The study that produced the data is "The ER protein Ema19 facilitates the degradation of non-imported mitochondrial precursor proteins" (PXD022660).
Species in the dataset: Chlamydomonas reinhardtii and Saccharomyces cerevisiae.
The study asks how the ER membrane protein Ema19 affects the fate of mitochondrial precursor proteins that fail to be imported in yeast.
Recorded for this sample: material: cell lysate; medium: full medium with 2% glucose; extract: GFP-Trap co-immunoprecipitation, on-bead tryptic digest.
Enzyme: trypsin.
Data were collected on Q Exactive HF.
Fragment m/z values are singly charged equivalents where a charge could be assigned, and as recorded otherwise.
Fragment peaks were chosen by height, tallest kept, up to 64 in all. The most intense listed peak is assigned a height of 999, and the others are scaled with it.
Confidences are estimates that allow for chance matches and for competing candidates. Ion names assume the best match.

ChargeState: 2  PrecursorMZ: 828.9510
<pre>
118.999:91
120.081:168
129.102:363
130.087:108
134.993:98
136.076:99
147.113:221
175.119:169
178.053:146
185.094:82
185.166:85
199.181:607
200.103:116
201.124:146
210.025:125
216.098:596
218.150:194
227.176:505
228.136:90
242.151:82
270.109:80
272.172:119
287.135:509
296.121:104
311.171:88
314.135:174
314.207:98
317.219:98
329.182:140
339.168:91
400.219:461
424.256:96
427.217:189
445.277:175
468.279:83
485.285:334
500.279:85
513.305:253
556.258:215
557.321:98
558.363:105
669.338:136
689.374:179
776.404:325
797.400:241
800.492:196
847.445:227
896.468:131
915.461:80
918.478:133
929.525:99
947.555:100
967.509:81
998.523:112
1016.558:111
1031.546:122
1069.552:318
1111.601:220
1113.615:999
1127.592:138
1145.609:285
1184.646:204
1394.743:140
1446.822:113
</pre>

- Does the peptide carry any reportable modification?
  None to report.

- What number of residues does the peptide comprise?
  It contains 14 residues.

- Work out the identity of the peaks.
  y1 = 147.11, y2 = 218.15, y3 = 317.22, y8 = 1016.56, b3 = 329.18, b4 = 400.22, b5 = 513.31, y1-H2O = 129.10, y1-NH3 = 130.09, y2-NH3 = 201.12, y9-NH3 = 1127.59, b3-H2O = 311.17

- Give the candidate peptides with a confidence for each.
  1. LTNAIQDWIERVAK (90%)

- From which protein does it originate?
  CTP synthase 1 (URA7, P28274, Saccharomyces cerevisiae), residues 117 to 130.

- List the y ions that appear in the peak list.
  y1, y2, y3 and y8.